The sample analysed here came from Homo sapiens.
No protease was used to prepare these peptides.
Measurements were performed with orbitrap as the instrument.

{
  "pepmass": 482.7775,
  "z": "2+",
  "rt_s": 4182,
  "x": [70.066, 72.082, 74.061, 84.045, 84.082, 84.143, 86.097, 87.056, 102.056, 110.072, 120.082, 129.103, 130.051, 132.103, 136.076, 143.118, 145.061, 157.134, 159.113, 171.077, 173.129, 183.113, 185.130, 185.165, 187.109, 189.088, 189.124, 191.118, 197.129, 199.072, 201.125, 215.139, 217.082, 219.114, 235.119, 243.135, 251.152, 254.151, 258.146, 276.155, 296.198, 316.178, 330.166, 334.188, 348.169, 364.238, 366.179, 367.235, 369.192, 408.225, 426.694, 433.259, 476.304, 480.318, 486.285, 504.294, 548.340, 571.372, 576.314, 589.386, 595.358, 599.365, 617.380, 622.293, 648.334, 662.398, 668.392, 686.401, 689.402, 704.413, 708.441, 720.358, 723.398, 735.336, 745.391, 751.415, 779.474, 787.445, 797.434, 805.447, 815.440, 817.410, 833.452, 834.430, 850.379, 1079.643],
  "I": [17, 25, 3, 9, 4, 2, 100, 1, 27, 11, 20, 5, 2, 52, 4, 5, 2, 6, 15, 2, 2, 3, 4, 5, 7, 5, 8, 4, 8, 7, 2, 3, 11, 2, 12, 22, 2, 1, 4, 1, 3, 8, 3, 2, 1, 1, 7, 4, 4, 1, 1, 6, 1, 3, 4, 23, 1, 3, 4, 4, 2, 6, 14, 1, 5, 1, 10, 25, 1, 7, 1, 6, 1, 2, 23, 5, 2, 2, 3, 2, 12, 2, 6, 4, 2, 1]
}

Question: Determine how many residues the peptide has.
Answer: Peptide length = 9 residues.

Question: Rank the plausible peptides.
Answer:
1) HPVVALSEL | confident, 99%

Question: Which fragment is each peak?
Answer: 70.066 immonium P | 72.082 immonium V | 84.045 immonium E-H2O | 86.097 immonium L/I | 102.056 immonium E | 110.072 immonium H | 132.103 y1 | 157.134 int(AL-CO) | 173.129 int(LS-CO) | 183.113 int(LS-H2O) | 185.130 int(AL) | 189.088 int(SE-CO) | 197.129 int(PV) | 199.072 int(SE-H2O) | 201.125 int(LS) | 217.082 int(SE) | 235.119 b2 | 243.135 y2-H2O | 296.198 int(PVV) | 316.178 b3-H2O | 330.166 y3-H2O | 334.188 b3 | 367.235 int(PVVA) | 408.225 b8-H2O^2 | 433.259 b4 | 480.318 int(PVVAL) | 486.285 b5-H2O | 504.294 b5 | 589.386 a6 | 599.365 b6-H2O | 617.380 b6 | 686.401 b7-H2O | 704.413 b7 | 815.440 b8-H2O | 833.452 b8

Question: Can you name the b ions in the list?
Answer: b2, b3, b4, b5, b6, b7 and b8.

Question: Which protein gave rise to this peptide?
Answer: Charged multivesicular body protein 7 (CHMP7, Q8WUX9), residues 175 to 183.

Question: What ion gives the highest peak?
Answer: The peak at m/z 86.097 comes from immonium L/I, that is, the immonium ion of leucine or isoleucine.

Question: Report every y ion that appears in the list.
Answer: y1.